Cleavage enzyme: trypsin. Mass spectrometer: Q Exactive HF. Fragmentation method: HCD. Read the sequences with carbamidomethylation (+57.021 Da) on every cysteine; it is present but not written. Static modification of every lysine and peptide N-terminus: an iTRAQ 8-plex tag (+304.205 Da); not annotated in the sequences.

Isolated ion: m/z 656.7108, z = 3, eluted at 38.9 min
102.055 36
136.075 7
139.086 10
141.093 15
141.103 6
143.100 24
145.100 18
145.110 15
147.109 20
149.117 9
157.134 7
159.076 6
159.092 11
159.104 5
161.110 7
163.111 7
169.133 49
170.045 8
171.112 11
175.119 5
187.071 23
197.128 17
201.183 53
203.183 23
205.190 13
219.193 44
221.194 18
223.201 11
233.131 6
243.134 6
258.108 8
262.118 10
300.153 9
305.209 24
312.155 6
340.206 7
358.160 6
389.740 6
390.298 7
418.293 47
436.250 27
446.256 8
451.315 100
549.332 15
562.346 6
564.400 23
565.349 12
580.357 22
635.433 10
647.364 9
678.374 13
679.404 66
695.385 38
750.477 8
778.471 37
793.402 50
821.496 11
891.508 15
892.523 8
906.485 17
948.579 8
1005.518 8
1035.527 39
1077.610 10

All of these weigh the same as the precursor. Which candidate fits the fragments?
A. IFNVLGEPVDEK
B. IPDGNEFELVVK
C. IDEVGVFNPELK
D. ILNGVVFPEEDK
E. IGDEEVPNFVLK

Pick A, IFNVLGEPVDEK. b and y ions matched to peaks: 10 for A, 2 for B, 3 for C, 3 for D and 3 for E.

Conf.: 99%
Explained peaks:
102.055  imm E
300.153  internal-LGE
305.209  tag ion
312.155  internal-PVD
390.298  a1
418.293  b1
446.256  y5 2+
451.315  y1
562.346  y2-H2O
580.357  y2
679.404  b3
695.385  y3
750.477  a4
778.471  b4
891.508  y5
948.579  b6
1077.610  b7